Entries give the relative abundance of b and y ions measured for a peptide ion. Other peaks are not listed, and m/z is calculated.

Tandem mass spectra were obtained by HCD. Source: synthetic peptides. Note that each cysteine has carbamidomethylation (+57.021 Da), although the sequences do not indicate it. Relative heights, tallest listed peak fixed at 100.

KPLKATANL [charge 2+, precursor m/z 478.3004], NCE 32
[
picco 132.102 int. 43 (y1+)
picco 226.155 int. 19 (b2+)
picco 246.145 int. 38 (y2+)
picco 317.182 int. 5 (y3+)
picco 339.239 int. 63 (b3+)
picco 355.732 int. 9 (b7++)
picco 412.753 int. 20 (b8++)
picco 414.253 int. 29 (y8++)
picco 418.230 int. 4 (y4+)
picco 467.334 int. 14 (b4+)
picco 489.267 int. 4 (y5+)
picco 538.371 int. 16 (b5+)
picco 617.362 int. 28 (y6+)
picco 639.419 int. 14 (b6+)
picco 710.456 int. 49 (b7+)
picco 730.446 int. 23 (y7+)
picco 824.499 int. 32 (b8+)
picco 827.499 int. 100 (y8+)
]

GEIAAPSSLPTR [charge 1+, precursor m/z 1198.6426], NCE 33
[
picco 175.119 int. 50 (y1+)
picco 187.071 int. 11 (b2+)
picco 276.167 int. 4 (y2+)
picco 300.155 int. 38 (b3+)
picco 371.193 int. 42 (b4+)
picco 373.219 int. 68 (y3+)
picco 442.230 int. 45 (b5+)
picco 486.303 int. 31 (y4+)
picco 539.282 int. 6 (b6+)
picco 573.336 int. 18 (y5+)
picco 660.367 int. 5 (y6+)
picco 713.346 int. 17 (b8+)
picco 757.420 int. 44 (y7+)
picco 826.430 int. 17 (b9+)
picco 828.457 int. 25 (y8+)
picco 899.495 int. 14 (y9+)
picco 1012.579 int. 100 (y10+)
]

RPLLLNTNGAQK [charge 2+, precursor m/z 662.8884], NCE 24
[
picco 147.113 int. 53 (y1+)
picco 254.161 int. 10 (b2+)
picco 275.171 int. 37 (y2+)
picco 346.208 int. 12 (y3+)
picco 403.230 int. 22 (y4+)
picco 480.329 int. 11 (b4+)
picco 490.288 int. 28 (b9++)
picco 525.806 int. 20 (b10++)
picco 589.836 int. 14 (b11++)
picco 593.413 int. 22 (b5+)
picco 618.321 int. 14 (y6+)
picco 707.456 int. 18 (b6+)
picco 732.363 int. 9 (y7+)
picco 808.504 int. 12 (b7+)
picco 845.448 int. 6 (y8+)
picco 922.547 int. 22 (b8+)
picco 979.568 int. 15 (b9+)
picco 1050.605 int. 100 (b10+)
picco 1168.668 int. 28 (y11+)
picco 1178.664 int. 65 (b11+)
]

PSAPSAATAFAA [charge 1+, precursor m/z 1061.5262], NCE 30
[
picco 185.092 int. 23 (b2+)
picco 256.129 int. 100 (b3+)
picco 353.182 int. 49 (b4+)
picco 440.214 int. 44 (b5+)
picco 511.251 int. 69 (b6+)
picco 582.288 int. 87 (b7+)
picco 683.336 int. 64 (b8+)
picco 754.373 int. 75 (b9+)
picco 806.404 int. 44 (y9+)
picco 901.441 int. 49 (b10+)
picco 972.479 int. 29 (b11+)
]

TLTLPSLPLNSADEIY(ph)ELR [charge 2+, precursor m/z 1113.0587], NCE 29
[
picco 175.119 int. 2 (y1+)
picco 215.139 int. 22 (b2+)
picco 288.203 int. 5 (y2+)
picco 316.187 int. 38 (b3+)
picco 417.246 int. 2 (y3+)
picco 429.271 int. 9 (b4+)
picco 613.356 int. 4 (b6+)
picco 660.275 int. 6 (y4+)
picco 726.440 int. 6 (b7+)
picco 750.343 int. 23 (y12++)
picco 773.359 int. 6 (y5+)
picco 806.885 int. 7 (y13++)
picco 898.927 int. 51 (y15++)
picco 902.402 int. 6 (y6+)
picco 955.469 int. 12 (y16++)
picco 1017.429 int. 9 (y7+)
picco 1088.466 int. 6 (y8+)
picco 1175.498 int. 13 (y9+)
picco 1289.541 int. 11 (y10+)
picco 1499.678 int. 100 (y12+)
picco 1612.762 int. 5 (y13+)
picco 1796.847 int. 37 (y15+)
]

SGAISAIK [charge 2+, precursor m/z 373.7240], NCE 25
[
picco 145.061 int. 80 (b2+)
picco 147.113 int. 24 (y1+)
picco 216.098 int. 45 (b3+)
picco 260.197 int. 13 (y2+)
picco 266.179 int. 6 (y5++)
picco 301.697 int. 6 (y6++)
picco 329.182 int. 6 (b4+)
picco 330.208 int. 4 (y7++)
picco 331.234 int. 11 (y3+)
picco 418.266 int. 97 (y4+)
picco 487.251 int. 3 (b6+)
picco 531.350 int. 97 (y5+)
picco 602.387 int. 100 (y6+)
picco 659.409 int. 79 (y7+)
]

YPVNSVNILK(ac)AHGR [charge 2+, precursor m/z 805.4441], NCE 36
[
picco 175.119 int. 20 (y1+)
picco 232.140 int. 10 (y2+)
picco 261.123 int. 63 (b2+)
picco 369.199 int. 21 (y3+)
picco 440.236 int. 29 (y4+)
picco 610.342 int. 36 (y5+)
picco 723.426 int. 55 (y6+)
picco 723.912 int. 8 (y13++)
picco 836.510 int. 28 (y7+)
picco 950.553 int. 100 (y8+)
picco 1049.621 int. 41 (y9+)
picco 1136.653 int. 60 (y10+)
picco 1250.696 int. 99 (y11+)
picco 1349.765 int. 48 (y12+)
]

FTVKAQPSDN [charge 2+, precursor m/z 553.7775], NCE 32
[
picco 133.061 int. 76 (y1+)
picco 248.088 int. 31 (y2+)
picco 249.123 int. 45 (b2+)
picco 335.120 int. 12 (y3+)
picco 432.173 int. 100 (y4+)
picco 476.287 int. 8 (b4+)
picco 547.324 int. 38 (b5+)
picco 560.231 int. 7 (y5+)
picco 675.382 int. 84 (b6+)
picco 759.363 int. 25 (y7+)
picco 858.432 int. 46 (y8+)
picco 959.479 int. 16 (y9+)
picco 974.494 int. 21 (b9+)
]